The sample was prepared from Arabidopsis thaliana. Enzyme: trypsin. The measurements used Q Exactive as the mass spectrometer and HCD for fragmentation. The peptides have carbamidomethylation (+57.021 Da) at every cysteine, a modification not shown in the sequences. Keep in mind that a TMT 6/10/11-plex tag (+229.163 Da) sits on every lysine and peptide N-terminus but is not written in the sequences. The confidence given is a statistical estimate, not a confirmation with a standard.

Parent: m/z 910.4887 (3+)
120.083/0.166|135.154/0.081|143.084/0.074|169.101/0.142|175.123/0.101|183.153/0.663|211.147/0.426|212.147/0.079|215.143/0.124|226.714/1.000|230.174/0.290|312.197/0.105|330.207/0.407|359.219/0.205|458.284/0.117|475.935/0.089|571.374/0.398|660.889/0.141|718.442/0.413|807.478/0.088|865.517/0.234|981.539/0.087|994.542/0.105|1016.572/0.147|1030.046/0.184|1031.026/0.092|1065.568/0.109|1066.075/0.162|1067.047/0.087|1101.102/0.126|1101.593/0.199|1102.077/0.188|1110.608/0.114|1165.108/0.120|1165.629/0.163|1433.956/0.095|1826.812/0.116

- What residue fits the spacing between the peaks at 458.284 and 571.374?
  A gap of 113.090 fits leucine or isoleucine (L/I), residue mass 113.084.

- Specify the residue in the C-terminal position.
  Threonine (T)

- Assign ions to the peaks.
  330.207: y3
359.219: b1
458.284: b2
571.374: b3
718.442: b4
865.517: b5
660.889: b9++
994.542: b15++
1030.046: b16++
1065.568: b17++
1101.102: b18++
1165.108: b19++
215.143: y2-H2O
312.197: y3-H2O
120.083: immonium F
230.174: intact tag
1066.075: b17++ iso1
1101.593: b18++ iso1
1102.077: b18++ iso2

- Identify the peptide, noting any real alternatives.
  EVLFFPAMRPPQEESAAAQAPLT
Probability correct: 99%